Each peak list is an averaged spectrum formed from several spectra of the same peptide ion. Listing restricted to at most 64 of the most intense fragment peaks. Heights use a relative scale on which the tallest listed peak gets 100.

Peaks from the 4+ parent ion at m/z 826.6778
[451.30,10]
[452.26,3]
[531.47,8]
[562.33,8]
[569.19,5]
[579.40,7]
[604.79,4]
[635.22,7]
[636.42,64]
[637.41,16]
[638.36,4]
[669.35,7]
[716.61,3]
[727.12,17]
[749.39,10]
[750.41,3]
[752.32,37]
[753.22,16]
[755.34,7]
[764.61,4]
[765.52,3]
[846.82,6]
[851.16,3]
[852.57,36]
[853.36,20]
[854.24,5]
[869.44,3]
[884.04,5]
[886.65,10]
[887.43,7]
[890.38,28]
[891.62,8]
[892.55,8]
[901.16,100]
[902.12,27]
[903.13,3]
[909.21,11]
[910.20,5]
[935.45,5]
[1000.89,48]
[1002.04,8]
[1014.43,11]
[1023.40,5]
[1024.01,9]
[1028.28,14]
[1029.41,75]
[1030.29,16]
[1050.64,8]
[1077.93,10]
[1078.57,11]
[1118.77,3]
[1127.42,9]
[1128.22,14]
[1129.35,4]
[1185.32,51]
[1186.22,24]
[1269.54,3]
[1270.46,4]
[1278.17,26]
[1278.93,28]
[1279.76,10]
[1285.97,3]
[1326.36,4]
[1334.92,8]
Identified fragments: b13++ at 901.16, y3+ at 636.42, b18++ at 1185.32, y10++ at 752.32, b19++ at 1278.17, b10++ at 727.12, y3+ M+1 at 637.41, b15++ at 1014.43, y1+ at 451.30, y4+ at 749.39, b16++ at 1077.93, b17++ at 1127.42, b7++ at 531.47, y6+ at 1050.64, b20++ at 1334.92, y2-NH3+ at 562.33, b11++ at 755.34, y2+ at 579.40, b9++ at 669.35, y5+ at 935.45, y1+ M+1 at 452.26, y4+ M+1 at 750.41
Candidates, best first:
  (itraq8)-GGRPEFIFEDGQYPEQVDWIGQK(itraq8) (very high, 99%)
PTMs: an iTRAQ 8-plex tag on the N-terminus and an iTRAQ 8-plex tag on K23
Intensity explained: 45%
Backbone bonds with an ion: 13 of 22
Protein's organism: Arabidopsis thaliana

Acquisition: The sample is from Arabidopsis thaliana. Fragmentation = CID. MS2 resolution: low (0.5 m/z tolerance).